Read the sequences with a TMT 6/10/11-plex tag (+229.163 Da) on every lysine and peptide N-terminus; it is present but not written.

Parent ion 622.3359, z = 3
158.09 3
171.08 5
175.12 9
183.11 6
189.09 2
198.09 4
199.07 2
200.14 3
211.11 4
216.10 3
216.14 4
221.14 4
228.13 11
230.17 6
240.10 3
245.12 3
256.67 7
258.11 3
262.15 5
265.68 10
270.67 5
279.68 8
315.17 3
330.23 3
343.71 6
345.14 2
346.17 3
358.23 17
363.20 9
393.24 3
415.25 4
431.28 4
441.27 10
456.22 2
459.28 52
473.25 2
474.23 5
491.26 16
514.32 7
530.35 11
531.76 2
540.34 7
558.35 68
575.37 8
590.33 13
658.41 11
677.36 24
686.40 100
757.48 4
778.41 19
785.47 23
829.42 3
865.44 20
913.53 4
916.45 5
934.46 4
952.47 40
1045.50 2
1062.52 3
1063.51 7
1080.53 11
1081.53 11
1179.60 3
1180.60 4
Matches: {"QTVQVQSSTSVQTSR": 0.99}
PTMs: only the fixed ones
Monoisotopic mass: 1863.9853 Da
Share of listed intensity explained: 85%
Bond coverage: 14 of 14
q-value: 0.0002
Protein's organism: Drosophila melanogaster
Neutral mass: 1863.986 Da
Peak identities:
b4: 686.40
b3: 558.35
b2: 459.28
y9: 952.47
y6: 677.36
b5: 785.47
y8: 865.44
y7: 778.41
b1: 358.23
y4: 491.26
y5: 590.33
internal VQ: 228.13
y10 13C: 1081.53
a3: 530.35
y10: 1080.53
a4: 658.41
b2-H2O: 441.27
y3: 363.20
y1: 175.12
b3-H2O: 540.34
y10-NH3: 1063.51
intact tag: 230.17
y4-NH3: 474.23
y2: 262.15
internal ST-H2O: 171.08
y9-H2O: 934.46
internal QS-H2O: 198.09
a2: 431.28
a5: 757.48
b6: 913.53
y11 13C: 1180.60
a1: 330.23
y10-H2O: 1062.52
y11: 1179.60
y3-NH3: 346.17
internal QS: 216.10
y1-NH3: 158.09
y2-NH3: 245.12
internal VQ-CO: 200.14
internal VQS: 315.17
y10-H2O^2: 531.76
y4-H2O: 473.25
internal ST: 189.09

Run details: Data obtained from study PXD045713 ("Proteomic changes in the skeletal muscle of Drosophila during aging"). The biological material was derived from Drosophila melanogaster. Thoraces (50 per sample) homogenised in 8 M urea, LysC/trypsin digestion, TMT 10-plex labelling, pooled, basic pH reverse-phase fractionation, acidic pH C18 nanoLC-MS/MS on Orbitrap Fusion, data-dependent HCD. Experimental condition: run type: fraction series; strain: w1118; material: thorax (skeletal muscle), male; mixed conditions: age 1 week and 8 weeks; fraction: 9. Proteins were proteolysed with trypsin. Instrument: Orbitrap Fusion, HCD.